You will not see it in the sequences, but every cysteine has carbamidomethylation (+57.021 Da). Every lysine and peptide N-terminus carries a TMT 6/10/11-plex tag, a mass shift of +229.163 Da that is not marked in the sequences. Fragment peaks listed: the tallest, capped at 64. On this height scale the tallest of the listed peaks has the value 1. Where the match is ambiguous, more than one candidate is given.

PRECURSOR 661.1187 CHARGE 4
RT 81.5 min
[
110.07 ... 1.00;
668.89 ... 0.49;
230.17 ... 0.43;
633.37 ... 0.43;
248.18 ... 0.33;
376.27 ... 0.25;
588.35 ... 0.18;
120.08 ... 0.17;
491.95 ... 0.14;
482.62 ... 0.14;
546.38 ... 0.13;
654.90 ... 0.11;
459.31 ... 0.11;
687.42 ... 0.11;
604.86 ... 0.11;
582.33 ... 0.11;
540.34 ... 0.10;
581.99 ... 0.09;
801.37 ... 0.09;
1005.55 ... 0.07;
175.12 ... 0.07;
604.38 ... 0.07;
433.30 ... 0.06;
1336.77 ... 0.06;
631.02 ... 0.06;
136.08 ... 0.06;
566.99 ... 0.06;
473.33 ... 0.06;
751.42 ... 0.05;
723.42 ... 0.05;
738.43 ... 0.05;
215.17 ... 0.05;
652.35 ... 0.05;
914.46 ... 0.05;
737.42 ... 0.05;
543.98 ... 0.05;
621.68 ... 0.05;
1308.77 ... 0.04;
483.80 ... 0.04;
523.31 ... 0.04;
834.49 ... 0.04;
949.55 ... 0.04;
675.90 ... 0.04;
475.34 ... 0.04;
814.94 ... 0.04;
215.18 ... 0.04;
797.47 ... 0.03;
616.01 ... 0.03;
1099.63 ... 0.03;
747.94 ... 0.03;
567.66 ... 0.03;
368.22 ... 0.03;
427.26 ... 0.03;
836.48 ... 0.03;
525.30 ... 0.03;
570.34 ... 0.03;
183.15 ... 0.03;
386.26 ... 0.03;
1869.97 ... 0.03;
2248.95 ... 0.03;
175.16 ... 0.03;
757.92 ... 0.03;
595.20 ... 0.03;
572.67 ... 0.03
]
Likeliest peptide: LRPGAELLEGAHVGNFVEM[Oxidation]K [firm, 99%]
Calculated monoisotopic mass: 2640.4463 Da
Precursor error: -0.2 ppm
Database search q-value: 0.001
Peaks accounted for: 110.07 = immonium H | 120.08 = immonium F | 230.17 = cleaved tag | 376.27 = y1 | 427.26 = b6(2+) | 459.31 = y2-CH4SO | 483.80 = b7(2+) | 491.95 = b12(3+) | 523.31 = y2 | 540.34 = b8(2+) | 543.98 = b14(3+) | 581.99 = b15(3+) | 582.33 = b15(3+) iso1 | 588.35 = y3-CH4SO | 604.86 = b9(2+) | 631.02 = b16(3+) | 633.37 = b10(2+) | 652.35 = y3 | 668.89 = b11(2+) | 687.42 = y4-CH4SO | 737.42 = b12(2+) | 751.42 = y4 | 834.49 = y5-CH4SO | 836.48 = b6-NH3 | 1005.55 = y7-CH4SO | 1308.77 = a11 | 1336.77 = b11

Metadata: Protease: trypsin.